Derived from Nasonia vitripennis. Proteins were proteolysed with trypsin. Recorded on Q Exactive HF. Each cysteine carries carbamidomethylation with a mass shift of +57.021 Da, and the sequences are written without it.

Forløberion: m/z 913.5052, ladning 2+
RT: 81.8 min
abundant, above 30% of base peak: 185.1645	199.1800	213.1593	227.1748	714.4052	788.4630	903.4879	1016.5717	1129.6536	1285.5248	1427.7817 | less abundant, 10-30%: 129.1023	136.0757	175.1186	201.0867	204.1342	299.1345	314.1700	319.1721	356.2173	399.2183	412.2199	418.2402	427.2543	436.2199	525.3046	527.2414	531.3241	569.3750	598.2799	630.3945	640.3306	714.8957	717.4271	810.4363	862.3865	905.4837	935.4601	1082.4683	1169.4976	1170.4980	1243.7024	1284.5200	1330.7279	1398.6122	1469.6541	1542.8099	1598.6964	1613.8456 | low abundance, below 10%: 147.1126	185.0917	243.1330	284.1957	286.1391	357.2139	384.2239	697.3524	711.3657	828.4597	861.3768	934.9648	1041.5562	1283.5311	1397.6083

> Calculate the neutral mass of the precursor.
It is 1824.996 Da, since (m/z − 1.00728) × 2 gives that value.

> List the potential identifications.
IVADPSNLIDASVIVGSR
Conf.: high, 99%
Runners-up: nothing close

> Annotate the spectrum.
175.1186 = y1; 185.0917 = internal PS; 185.1645 = a2; 213.1593 = b2; 284.1957 = b3; 286.1391 = internal VAD; 299.1345 = internal PSN; 319.1721 = y3; 357.2139 = internal IVGS; 399.2183 = b4; 412.2199 = internal PSNL; 418.2402 = y4; 525.3046 = internal PSNLI; 531.3241 = y5; 630.3945 = y6; 640.3306 = internal PSNLID; 697.3524 = b7; 717.4271 = y7; 788.4630 = y8; 810.4363 = b8; 903.4879 = y9; 1016.5717 = y10; 1129.6536 = y11; 1243.7024 = y12; 1330.7279 = y13; 1427.7817 = y14; 1542.8099 = y15; 1613.8456 = y16
Another precursor seems to contribute: ILEAIDSGYFYDTMGK/2 at m/z 911.93, with 147.1126 = y1; 204.1342 = y2; 227.1748 = b2; 356.2173 = b3; 427.2543 = b4; 436.2199 = y4; 861.3768 = y7; 1283.5311 = y11